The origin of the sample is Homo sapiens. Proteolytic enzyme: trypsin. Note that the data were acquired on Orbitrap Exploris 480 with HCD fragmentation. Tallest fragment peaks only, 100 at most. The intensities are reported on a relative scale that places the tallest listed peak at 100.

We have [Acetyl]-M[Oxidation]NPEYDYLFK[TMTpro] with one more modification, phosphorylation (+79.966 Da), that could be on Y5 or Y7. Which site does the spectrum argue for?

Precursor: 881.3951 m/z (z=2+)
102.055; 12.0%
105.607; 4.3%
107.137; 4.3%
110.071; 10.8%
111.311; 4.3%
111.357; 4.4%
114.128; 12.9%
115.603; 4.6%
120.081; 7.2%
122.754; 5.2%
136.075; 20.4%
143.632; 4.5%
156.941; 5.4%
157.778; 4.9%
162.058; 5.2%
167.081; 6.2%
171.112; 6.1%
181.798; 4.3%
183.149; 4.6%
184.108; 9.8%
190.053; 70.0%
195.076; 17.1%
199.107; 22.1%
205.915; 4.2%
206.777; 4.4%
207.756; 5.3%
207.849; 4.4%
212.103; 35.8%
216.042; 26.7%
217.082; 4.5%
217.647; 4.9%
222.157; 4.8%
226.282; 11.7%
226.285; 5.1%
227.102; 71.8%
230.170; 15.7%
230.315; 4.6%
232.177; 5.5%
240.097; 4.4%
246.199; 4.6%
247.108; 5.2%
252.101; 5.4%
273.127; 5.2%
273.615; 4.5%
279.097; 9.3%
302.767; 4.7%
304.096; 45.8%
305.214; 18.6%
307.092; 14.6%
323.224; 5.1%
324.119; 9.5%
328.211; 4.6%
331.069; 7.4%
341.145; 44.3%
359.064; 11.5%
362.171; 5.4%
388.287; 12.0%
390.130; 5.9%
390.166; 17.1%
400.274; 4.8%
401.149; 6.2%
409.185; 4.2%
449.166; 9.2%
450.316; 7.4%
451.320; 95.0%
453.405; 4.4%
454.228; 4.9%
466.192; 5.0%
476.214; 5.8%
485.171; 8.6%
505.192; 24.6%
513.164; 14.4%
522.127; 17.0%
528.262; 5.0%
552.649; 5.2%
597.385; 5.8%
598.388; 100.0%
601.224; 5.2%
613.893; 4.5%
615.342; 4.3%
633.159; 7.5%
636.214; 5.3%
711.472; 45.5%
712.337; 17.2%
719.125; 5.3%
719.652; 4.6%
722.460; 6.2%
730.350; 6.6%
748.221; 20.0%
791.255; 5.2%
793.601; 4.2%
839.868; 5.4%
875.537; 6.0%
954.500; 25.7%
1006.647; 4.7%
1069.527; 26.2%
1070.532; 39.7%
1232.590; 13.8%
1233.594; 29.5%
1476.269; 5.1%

The position is Y7, as in [Acetyl]-M[Oxidation]NPEYDY[Phospho]LFK[TMTpro]. Take y4 at 954.500 and y5 at 1069.527: this evidence fits Y7 and not Y5.

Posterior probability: 99%
Fragment matches: {"y1 +K[TMTpro]": 451.320, "y2 +F": 598.388, "y3 +L": 711.472, "y4 +Y[Phospho]": 954.500, "y5 +D": 1069.527, "y6 +Y": 1232.590, "b1 +[Acetyl]-M[Oxidation]": 190.053, "b2 +N": 304.096, "b3 +P": 401.149, "b2-64": 240.097, "b4-64": 466.192, "b4-17": 513.164, "b6-17": 791.255, "a1": 162.058, "internal NPE": 341.145, "internal PEY": 390.166, "internal PEYD": 505.192, "internal YDY[Phospho]": 522.127, "internal PEYDY[Phospho]": 748.221, "immonium E": 102.055, "immonium F": 120.081, "immonium Y": 136.075, "immonium Y(ph)": 216.042, "tag ion": 305.214}